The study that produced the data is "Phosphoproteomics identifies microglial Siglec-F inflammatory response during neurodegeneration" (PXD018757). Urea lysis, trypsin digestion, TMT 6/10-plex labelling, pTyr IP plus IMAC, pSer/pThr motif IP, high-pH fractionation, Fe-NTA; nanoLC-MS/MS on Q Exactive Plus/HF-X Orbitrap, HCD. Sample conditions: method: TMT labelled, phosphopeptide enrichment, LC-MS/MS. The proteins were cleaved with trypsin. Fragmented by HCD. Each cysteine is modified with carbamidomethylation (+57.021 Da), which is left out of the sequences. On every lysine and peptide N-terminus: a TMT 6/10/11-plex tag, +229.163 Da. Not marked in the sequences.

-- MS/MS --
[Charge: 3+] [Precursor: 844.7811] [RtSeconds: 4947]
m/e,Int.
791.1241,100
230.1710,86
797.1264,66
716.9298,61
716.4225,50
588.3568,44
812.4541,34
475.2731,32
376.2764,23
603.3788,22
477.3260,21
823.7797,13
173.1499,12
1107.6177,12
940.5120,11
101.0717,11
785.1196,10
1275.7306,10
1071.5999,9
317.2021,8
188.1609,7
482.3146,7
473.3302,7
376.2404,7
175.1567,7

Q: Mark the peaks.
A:
mz,ion
376.2764,y1
477.3260,y2
482.3146,y4 2+
603.3788,y6 2+
317.2021,b1
475.2731,b3
588.3568,b4
716.4225,b5
376.2404,a2
101.0717,immonium Q
230.1710,cleaved tag

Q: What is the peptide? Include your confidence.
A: SSAIQM[Oxidation]GT[Phospho]PELEKETK [99%]